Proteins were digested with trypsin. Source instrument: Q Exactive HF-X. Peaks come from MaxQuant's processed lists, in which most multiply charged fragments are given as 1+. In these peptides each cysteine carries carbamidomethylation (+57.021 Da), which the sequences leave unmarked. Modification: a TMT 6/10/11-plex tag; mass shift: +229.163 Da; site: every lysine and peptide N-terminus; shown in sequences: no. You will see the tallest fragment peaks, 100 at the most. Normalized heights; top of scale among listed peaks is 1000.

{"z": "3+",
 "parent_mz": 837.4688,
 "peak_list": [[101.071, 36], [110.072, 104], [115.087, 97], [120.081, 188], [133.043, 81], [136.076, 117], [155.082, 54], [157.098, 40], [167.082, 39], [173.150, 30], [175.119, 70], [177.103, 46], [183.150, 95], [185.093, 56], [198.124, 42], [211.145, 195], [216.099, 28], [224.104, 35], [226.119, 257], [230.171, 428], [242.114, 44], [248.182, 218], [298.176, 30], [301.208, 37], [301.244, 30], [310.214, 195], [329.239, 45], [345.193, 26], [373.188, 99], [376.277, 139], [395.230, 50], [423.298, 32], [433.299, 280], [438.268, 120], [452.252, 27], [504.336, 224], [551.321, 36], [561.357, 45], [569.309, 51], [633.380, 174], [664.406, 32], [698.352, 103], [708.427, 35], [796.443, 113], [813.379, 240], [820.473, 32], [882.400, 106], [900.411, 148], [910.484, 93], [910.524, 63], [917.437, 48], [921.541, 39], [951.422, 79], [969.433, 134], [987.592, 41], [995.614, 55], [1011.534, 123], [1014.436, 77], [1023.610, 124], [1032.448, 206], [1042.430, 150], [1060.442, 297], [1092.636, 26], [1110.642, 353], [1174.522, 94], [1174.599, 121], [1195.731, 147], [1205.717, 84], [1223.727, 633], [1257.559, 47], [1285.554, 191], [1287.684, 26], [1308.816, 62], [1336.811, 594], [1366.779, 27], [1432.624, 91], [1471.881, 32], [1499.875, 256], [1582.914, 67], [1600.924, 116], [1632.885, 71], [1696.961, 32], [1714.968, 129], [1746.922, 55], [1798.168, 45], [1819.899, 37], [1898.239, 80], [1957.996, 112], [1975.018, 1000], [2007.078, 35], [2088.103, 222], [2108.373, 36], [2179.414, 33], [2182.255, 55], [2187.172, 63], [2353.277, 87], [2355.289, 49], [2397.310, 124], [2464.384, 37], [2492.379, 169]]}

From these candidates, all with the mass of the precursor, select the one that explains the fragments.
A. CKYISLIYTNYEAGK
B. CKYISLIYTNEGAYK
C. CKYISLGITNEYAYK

Candidate A, CKYISLIYTNYEAGK.

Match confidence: high, 99%
Ion assignments: 1223.727 is b6; 1336.811 is b7; 230.171 is cleaved tag; 1110.642 is b5; 433.299 is y2; 1499.875 is b8; 504.336 is y3; 633.380 is y4; 1195.731 is a6; 376.277 is y1; 1714.968 is b10; 1023.610 is b4; 1011.534 is y7; 1174.599 is y8; 136.076 is imm Y; 1600.924 is b9; 796.443 is y5; 910.484 is y6; 1205.717 is b6-18; 133.043 is imm C(cam); 1582.914 is b9-18; 910.524 is b3; 1308.816 is a7; 1746.922 is y13-17; 995.614 is a4; 2007.078 is b12; 1471.881 is a8; 1696.961 is b10-18; 1287.684 is y9; 1092.636 is b5-18